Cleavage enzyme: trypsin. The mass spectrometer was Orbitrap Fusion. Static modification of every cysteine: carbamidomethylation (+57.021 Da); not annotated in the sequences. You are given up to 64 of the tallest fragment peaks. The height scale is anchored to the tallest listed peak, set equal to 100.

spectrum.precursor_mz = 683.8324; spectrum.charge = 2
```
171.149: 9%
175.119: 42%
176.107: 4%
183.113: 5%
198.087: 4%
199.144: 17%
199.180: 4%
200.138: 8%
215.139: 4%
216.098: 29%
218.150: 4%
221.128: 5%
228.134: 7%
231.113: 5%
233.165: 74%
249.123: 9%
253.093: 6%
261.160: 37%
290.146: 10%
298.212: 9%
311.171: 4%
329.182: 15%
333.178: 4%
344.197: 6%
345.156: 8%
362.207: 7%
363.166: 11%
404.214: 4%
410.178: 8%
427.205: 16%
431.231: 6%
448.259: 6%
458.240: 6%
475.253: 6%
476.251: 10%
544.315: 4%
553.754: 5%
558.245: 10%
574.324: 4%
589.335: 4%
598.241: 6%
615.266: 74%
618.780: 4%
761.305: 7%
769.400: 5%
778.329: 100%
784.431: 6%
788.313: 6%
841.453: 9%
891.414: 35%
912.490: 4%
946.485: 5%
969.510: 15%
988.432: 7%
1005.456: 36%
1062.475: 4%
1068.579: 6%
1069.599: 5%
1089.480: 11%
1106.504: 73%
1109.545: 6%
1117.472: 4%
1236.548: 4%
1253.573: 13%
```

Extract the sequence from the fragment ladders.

From precursor m/z 683.8324 and charge 2+, the neutral mass comes to 1365.650 Da.

y series | from C-terminus | start H2O + H+ (19.018):
y1 175.119: +156.101 = R
y2 290.146: +115.027 = D
y3 427.205: +137.059 = H
y4 558.245: +131.040 = M
y5 615.266: +57.021 = G
y6 778.329: +163.063 = Y
y7 891.414: +113.085 = L/I
y8 1005.456: +114.042 = N
y9 1106.504: +101.048 = T
y10 1253.573: +147.069 = F
Gap from the last y ion to MH+: 113.08 = L/I

b series, N-terminal residue first, counted from a proton (1.007):
b2 261.160: +260.153 = a mass that would fit F + L/I
b3 362.207: +101.047 = T
b4 476.251: +114.044 = N
b5 589.335: +113.084 = L/I

The matching sequence is IFTNLYGMHDR, which has a calculated mass of 1365.650 Da. These steps cannot tell L from I.

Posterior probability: 99%
Annotation:
175.119	y(1)
290.146	y(2)
427.205	y(3)
558.245	y(4)
615.266	y(5)
778.329	y(6)
891.414	y(7)
1005.456	y(8)
1106.504	y(9)
553.754	y(9)^2
1253.573	y(10)
261.160	b(2)
362.207	b(3)
476.251	b(4)
589.335	b(5)
410.178	y(3)-NH3
598.241	y(5)-NH3
761.305	y(6)-NH3
988.432	y(8)-NH3
1089.480	y(9)-NH3
1236.548	y(10)-NH3
618.780	y(10)-NH3^2
344.197	b(3)-H2O
458.240	b(4)-H2O
233.165	a(2)
198.087	int. TN-H2O
200.138	int. NL-CO
216.098	int. TN
221.128	int. FT-CO
228.134	int. NL
231.113	int. FT-H2O
249.123	int. FT
253.093	int. HD
311.171	int. TNL-H2O
329.182	int. TNL
345.156	int. FTN-H2O
363.166	int. FTN
Probable co-eluting peptide: AAGTYEGYKYGDSLVAAGEK (3+), giving y(3) 333.178, y(4) 404.214, y(5) 475.253, y(10) 946.485, y(11) 1109.545